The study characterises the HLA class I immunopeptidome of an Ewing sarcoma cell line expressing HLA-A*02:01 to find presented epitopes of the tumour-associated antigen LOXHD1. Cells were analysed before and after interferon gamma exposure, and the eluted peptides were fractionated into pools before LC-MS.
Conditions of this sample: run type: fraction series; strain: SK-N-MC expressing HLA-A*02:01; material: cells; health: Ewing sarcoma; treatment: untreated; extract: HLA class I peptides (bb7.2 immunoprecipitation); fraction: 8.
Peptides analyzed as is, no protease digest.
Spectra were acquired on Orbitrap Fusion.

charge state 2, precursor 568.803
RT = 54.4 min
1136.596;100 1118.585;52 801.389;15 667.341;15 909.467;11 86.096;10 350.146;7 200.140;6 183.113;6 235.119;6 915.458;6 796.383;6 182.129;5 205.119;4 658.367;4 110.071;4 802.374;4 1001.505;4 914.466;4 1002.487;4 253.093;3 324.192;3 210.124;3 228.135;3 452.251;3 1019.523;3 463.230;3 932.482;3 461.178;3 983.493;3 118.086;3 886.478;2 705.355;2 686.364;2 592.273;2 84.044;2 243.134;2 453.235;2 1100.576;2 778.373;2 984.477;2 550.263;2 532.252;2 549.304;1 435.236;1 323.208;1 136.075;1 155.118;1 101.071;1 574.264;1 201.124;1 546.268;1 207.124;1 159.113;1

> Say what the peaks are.
84.044 imm. E-18; 86.096 imm. L/I; 101.071 a1; 110.071 imm. H; 118.086 y1; 200.140 a2; 205.119 y2; 210.124 b2-18; 228.135 b2; 323.208 b3-18; 324.192 b3-17; 350.146 PHD internal; 452.251 b4-18; 453.235 b4-17; 463.230 PHDI internal; 549.304 b5-18; 550.263 PHDIS internal; 667.341 y6; 686.364 b6-18; 778.373 y7-18; 796.383 y7; 801.389 b7-18; 802.374 b7-17; 909.467 y8; 914.466 b8-18; 915.458 b8-17; 932.482 b8; 1001.505 b9-18; 1002.487 b9-17; 1019.523 b9; 1136.596 precursor

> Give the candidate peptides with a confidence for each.
QVIEPHDISV
Reliability: secure, 99%

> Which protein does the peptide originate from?
Protein virilizer homolog (VIRMA, Q69YN4), residues 1130 to 1139.